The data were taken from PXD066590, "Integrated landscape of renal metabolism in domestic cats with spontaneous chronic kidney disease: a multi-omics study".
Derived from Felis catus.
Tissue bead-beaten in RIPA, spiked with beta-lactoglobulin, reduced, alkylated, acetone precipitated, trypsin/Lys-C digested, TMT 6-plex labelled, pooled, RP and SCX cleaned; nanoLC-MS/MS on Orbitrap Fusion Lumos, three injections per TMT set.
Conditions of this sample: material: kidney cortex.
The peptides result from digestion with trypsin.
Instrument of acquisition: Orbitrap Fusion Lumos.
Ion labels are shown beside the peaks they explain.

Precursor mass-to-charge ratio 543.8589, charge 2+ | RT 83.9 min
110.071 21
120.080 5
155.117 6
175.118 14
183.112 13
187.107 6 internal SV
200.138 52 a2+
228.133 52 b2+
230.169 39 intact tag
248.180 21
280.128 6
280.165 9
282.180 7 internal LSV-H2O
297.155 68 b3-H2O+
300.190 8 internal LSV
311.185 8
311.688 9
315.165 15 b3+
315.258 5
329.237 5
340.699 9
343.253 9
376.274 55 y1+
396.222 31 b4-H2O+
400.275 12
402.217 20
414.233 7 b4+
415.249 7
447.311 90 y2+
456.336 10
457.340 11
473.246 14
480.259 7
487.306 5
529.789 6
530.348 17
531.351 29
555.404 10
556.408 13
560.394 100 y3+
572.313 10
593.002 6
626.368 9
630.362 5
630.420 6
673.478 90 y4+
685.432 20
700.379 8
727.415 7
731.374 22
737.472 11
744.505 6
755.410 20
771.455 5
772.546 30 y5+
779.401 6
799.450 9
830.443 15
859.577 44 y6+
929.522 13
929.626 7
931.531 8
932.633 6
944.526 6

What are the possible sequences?
NLSVILAK[TMT6plex] (secure)

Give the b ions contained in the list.
b2, b3 and b4.

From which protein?
LDL receptor related protein associated protein 1 (LRPAP1, A0ABI7ZB08), residues 214 to 221.

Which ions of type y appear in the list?
y1, y2, y3, y4, y5 and y6.

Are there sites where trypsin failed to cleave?
None were missed.